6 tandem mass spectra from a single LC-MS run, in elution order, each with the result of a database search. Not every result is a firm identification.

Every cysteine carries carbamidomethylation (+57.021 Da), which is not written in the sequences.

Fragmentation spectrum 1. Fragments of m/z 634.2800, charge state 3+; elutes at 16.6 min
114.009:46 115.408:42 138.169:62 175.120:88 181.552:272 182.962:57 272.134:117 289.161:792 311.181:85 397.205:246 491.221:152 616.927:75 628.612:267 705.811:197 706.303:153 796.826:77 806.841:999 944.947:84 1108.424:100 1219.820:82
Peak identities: 175.120 = y1 +R, 289.161 = y2 +N, 491.221 = y4 +SD, 1108.424 = y9, 311.181 = b3 +GPR, 397.205 = b8++, 705.811 = b13++, 806.841 = b15++ +SD, 272.134 = y2-NH3, 628.612 = prec-NH3+++
Ranking:
1) GPRPGRGDMEQNDSDNR (fairly confident)

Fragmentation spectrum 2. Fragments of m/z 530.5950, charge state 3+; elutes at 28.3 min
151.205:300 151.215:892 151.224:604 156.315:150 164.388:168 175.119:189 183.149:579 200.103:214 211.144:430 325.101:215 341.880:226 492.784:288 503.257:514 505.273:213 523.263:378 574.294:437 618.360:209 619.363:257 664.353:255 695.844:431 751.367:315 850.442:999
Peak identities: 175.119 = y1 +R, 503.257 = y5, 574.294 = y6 +A, 695.844 = y13++, 200.103 = b2 +AQ
Ranking:
1) AQM(+15.99)LREAAEAGAEAR (fairly confident)

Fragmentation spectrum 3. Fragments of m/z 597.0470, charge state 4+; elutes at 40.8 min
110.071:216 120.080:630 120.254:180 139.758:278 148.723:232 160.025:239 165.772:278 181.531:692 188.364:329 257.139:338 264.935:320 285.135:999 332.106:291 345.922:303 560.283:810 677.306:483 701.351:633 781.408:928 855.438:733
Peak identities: 781.408 = y14++, 560.283 = y20++++, 285.135 = b2 +FH, 677.306 = b6, 257.139 = a2, 110.071 = Imm-H, 120.080 = Imm-F
Ranking:
1) FHYGTAFGGSKVKDVCEDLVR (tentative)

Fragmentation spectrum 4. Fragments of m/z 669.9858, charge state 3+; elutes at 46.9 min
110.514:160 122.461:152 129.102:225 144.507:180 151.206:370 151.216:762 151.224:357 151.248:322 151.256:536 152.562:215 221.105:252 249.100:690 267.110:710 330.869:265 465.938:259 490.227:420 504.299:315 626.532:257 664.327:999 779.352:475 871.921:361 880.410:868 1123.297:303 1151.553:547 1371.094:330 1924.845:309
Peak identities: 504.299 = y4, 664.327 = y5 +C, 779.352 = y6 +D, 880.410 = y7 +T, 1151.553 = y10 +GTL, 267.110 = b2 +EH, 249.100 = b2-H2O
Ranking:
1) EHFEKWGTLTDCVVMR (fairly confident)

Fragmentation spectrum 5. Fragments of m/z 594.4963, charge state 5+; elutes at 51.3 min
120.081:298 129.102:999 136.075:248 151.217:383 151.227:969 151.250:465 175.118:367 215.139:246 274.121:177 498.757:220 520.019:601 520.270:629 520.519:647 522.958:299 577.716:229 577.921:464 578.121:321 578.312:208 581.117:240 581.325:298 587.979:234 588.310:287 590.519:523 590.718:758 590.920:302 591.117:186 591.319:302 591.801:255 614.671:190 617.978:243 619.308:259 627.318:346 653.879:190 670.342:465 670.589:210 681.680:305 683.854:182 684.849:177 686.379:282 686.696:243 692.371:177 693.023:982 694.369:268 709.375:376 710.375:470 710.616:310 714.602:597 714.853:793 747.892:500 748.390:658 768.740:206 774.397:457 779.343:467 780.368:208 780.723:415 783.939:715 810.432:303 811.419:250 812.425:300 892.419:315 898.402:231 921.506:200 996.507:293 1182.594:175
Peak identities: 175.118 = y1 +R, 709.375 = y5, 810.432 = y6 +T, 996.507 = y7 +W, 498.757 = y7++, 1182.594 = y8 +W, 591.801 = y8++, 747.892 = y11++ +PSK, 617.978 = y14+++ +NDK, 693.023 = y16+++ +PQ, 274.121 = b2 +LC, 892.419 = b7, 120.081 = Imm-F, 748.390 = y11++ isotope
Ranking:
1) LCEKVFDPQNDKPSKWWTCFVKR (fairly confident)

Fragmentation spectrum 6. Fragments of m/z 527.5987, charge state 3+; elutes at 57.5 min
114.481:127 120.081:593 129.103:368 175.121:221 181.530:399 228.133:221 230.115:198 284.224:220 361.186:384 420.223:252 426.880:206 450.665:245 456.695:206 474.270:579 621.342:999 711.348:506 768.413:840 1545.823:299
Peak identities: 175.121 = y1 +R, 361.186 = y3 +AD, 474.270 = y4 +L, 621.342 = y5 +F, 768.413 = y6 +F, 120.081 = Imm-F
Ranking:
1) QQQNSNIFFLADR (fairly confident)

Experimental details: The sample analysed here came from Homo sapiens. Enzymatic digestion was performed using trypsin. The spectra come from Orbitrap Eclipse, and fragmentation was by HCD.